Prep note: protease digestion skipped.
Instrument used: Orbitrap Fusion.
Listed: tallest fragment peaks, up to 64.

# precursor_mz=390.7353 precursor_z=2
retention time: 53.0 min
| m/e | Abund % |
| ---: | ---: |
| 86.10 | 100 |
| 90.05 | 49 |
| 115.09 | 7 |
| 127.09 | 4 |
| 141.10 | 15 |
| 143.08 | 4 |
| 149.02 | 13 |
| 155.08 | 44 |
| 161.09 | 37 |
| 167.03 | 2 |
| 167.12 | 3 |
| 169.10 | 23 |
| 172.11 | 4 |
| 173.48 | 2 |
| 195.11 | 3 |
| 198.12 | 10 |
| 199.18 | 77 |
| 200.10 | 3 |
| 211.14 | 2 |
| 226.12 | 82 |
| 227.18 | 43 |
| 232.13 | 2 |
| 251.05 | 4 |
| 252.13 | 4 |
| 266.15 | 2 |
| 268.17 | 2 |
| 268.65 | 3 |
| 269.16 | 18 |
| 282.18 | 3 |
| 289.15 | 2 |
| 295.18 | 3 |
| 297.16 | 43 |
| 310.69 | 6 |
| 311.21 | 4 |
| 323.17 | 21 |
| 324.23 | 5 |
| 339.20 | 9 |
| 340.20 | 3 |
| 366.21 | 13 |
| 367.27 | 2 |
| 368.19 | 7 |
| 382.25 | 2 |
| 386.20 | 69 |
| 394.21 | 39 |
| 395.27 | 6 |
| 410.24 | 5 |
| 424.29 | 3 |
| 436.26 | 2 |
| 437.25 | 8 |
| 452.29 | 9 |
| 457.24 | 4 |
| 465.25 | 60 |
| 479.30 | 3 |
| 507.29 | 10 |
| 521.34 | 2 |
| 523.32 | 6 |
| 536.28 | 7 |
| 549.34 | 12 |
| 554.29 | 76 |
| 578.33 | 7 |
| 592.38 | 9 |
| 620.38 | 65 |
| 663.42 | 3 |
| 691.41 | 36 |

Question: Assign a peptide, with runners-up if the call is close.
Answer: LLPAPGAAA, probability 99%

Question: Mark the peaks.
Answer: 86.10 (imm. L/I), 226.12 (int(APG)), 199.18 (a2), 554.29 (y7), 386.20 (y5), 620.38 (b7), 465.25 (int(PAPGAA)), 90.05 (y1), 155.08 (int(PG)), 227.18 (b2), 297.16 (int(APGA)), 394.21 (int(PAPGA)), 161.09 (y2), 691.41 (b8), 169.10 (int(PA)), 323.17 (int(PAPG)), 141.10 (int(PA-28)), 549.34 (b6), 592.38 (a7), 395.27 (b4), 324.23 (b3), 143.08 (y2-18), 457.24 (y6), 127.09 (int(PG-28)), 663.42 (a8), 282.18 (int(LPA)), 200.10 (int(GAA)), 232.13 (y3), 289.15 (y4), 266.15 (int(PAP)), 521.34 (a6), 367.27 (a4), 211.14 (int(LP))

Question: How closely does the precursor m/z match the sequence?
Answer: The m/z calculates to 390.7343, so the error is +2.4 ppm.

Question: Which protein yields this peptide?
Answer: Tyrosine-protein kinase RYK (RYK, P34925), residues 38 to 46.